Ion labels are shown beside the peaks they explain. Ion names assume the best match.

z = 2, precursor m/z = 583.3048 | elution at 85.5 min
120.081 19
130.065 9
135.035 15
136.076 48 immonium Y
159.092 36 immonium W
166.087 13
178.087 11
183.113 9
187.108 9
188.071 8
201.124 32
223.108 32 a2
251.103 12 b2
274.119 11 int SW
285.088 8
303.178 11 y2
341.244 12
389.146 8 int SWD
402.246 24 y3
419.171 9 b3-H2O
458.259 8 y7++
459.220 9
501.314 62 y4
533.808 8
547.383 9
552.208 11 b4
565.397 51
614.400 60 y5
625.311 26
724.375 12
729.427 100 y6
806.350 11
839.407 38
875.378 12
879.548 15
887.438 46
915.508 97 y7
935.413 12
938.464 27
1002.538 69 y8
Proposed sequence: YSWDIVVQR
ID confidence: confident
Other contenders: none
PTMs: none
Monoisotopic mass: 1164.5928 Da
Error: +2.0 ppm
Explained intensity: 59%
Bond coverage: 7 of 8
From protein: Eukaryotic translation initiation factor 3 subunit D (EIF3D, O15371)
Position in protein: 263-271
Order not fixed by the main ion series: Q8-R9

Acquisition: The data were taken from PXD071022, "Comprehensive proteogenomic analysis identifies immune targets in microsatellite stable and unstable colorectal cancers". Species: Homo sapiens. The sample: material: primary tumor tissue (colon); clinical group: colorectal adenocarcinoma; extract: HLA class I peptides (W6/32 immunoprecipitation). Protease treatment was omitted before the peptides were measured. Mass spectrometer used: Orbitrap Ascend.